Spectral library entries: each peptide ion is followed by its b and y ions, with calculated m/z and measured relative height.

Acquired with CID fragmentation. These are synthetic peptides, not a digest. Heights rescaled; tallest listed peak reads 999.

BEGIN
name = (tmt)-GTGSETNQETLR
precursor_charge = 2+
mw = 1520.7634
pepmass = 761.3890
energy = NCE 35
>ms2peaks
287.192=150 b1,
288.203=50 y2,
388.239=180 b2,
389.251=509 y3,
445.261=150 b3,
518.293=80 y4,
532.293=320 b4,
567.773=50 y10^2,
646.352=130 y5,
661.335=999 b5,
762.383=10 b6,
861.442=799 y7,
876.426=430 b7,
990.485=140 y8,
1004.485=380 b8,
1077.517=130 y9,
1133.527=779 b9,
1134.539=639 y10,
1234.575=320 b10,
1235.586=300 y11,
1347.659=380 b11
END

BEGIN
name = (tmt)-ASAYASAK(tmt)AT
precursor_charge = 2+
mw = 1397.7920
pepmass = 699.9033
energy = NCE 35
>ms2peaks
301.207=140 b1,
388.239=150 b2,
389.237=40 y6^2,
459.276=200 b3,
548.361=100 y3,
549.803=40 y9^2,
604.856=969 b8^2,
619.398=100 y4,
622.340=300 b4,
640.374=999 b9^2,
693.377=80 b5,
706.430=110 y5,
777.467=220 y6,
780.409=90 b6,
851.446=60 b7,
940.530=210 y7,
1011.567=110 y8,
1098.599=190 y9
END

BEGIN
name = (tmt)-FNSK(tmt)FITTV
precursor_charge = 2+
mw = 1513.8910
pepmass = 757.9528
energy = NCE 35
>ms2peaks
377.239=50 b1,
468.289=130 b4^2,
491.282=40 b2,
541.824=529 b5^2,
578.314=20 b3,
598.366=999 b6^2,
648.889=859 b7^2,
699.413=569 b8^2,
935.571=30 b4,
937.592=40 y6,
1024.624=40 y7,
1082.640=30 b5,
1138.667=100 y8,
1195.724=40 b6,
1296.772=10 b7
END

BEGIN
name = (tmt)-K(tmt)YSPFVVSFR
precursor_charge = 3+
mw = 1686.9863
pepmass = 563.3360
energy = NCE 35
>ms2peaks
175.119=77 y1,
294.218=209 b1^2,
322.187=33 y2,
375.749=296 b2^2,
409.219=66 y3,
419.265=604 b3^2,
426.242=44 y7^2,
467.792=33 b4^2,
508.288=154 y4,
541.326=812 b5^2,
551.290=55 y9^2,
587.428=66 b1,
590.860=999 b6^2,
607.356=154 y5,
640.394=659 b7^2,
683.910=505 b8^2,
750.491=55 b2,
754.425=99 y6,
757.445=154 b9^2,
837.523=77 b3,
851.477=593 y7,
938.509=132 y8,
1081.645=22 b5,
1101.573=110 y9,
1180.713=11 b6
END

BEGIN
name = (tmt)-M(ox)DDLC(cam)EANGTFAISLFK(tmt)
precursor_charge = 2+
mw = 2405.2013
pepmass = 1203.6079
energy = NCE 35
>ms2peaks
376.276=121 y1,
377.206=61 b1,
492.233=106 b2,
523.344=424 y2,
607.260=272 b3,
636.428=212 y3,
720.344=61 b4,
723.460=863 y4,
763.924=106 y12^2,
836.544=439 y5,
843.940=61 y13^2,
880.374=76 b5,
907.581=409 y6,
1009.417=257 b6,
1015.509=91 y16^2,
1054.650=333 y7,
1080.454=227 b7,
1155.698=318 y8,
1194.497=605 b8,
1212.719=303 y9,
1251.518=30 b9,
1326.762=575 y10,
1352.566=61 b10,
1397.799=560 y11,
1499.634=121 b11,
1526.842=197 y12,
1570.672=288 b12,
1683.756=394 b13,
1686.872=333 y13,
1770.788=91 b14,
1799.956=999 y14,
1883.872=106 b15,
1914.983=379 y15
END

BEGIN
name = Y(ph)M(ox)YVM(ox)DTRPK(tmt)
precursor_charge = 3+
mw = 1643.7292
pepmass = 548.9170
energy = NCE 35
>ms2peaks
315.218=20 y3^2,
365.742=250 y4^2,
376.276=30 y1,
391.072=180 b2,
423.256=60 y5^2,
473.328=80 y2,
496.773=150 y6^2,
554.136=10 b3,
586.711=40 b8^2,
627.839=999 y8^2,
635.238=10 b9^2,
653.204=40 b4,
701.357=20 y9^2,
800.240=20 b5,
915.266=30 b6
END